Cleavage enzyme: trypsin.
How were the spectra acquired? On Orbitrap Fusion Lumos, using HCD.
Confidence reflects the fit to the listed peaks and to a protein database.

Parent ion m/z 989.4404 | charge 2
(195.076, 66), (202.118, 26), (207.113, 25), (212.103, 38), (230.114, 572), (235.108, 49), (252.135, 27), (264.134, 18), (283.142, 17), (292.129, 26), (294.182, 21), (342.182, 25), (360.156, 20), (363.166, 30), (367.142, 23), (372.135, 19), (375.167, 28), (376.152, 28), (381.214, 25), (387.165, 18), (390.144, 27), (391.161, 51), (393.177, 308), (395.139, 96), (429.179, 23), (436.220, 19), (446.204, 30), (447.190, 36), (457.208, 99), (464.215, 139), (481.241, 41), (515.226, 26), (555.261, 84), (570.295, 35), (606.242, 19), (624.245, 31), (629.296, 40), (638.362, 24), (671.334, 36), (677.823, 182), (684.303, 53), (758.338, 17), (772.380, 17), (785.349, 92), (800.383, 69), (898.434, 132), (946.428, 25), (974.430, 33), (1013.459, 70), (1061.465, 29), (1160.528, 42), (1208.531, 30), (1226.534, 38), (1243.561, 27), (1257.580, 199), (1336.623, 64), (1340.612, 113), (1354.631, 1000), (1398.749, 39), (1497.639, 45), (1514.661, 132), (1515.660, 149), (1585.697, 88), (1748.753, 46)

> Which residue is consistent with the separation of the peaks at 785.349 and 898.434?
A gap of 113.085 fits leucine or isoleucine (L/I), residue mass 113.084.

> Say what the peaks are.
y2 +FK (294.182), y3 +S (381.214), y4 +C[+71.0371] (555.261), y5 +E (684.303), y6 +T (785.349), y7 +L (898.434), y8 +D (1013.459), y9 +F (1160.528), y10 +P (1257.580), y10^2 (629.296), y11 +P (1354.631), y11^2 (677.823), y12 +C[+57.0215] (1514.661), y13 +A (1585.697), y14 +Y (1748.753), b2 +TQ (230.114), b3 +Y (393.177), b4 +A (464.215), b5 +C[+57.0215] (624.245), y11-18 (1336.623), y12-17 (1497.639), b2-18 (212.103), b3-18 (375.167), b3-17 (376.152), b4-18 (446.204), b4-17 (447.190), b5-18 (606.242), a2 (202.118), a4 (436.220), internal YA-28 (207.113), internal YA (235.108), internal QY-28 (264.134), internal QY (292.129), internal PPF (342.182), internal PFD (360.156), internal QYA (363.166), internal YAC[+57.0215] (395.139), internal PPFD (457.208), internal PPFDL (570.295), y12+i (1515.660)

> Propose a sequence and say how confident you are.
- TQYAC[+57.0215]PPFDLTEC[+71.0371]SFK: 0.90

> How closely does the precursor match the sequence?
That is an error of +0.7 ppm, since the calculated m/z is 989.4397.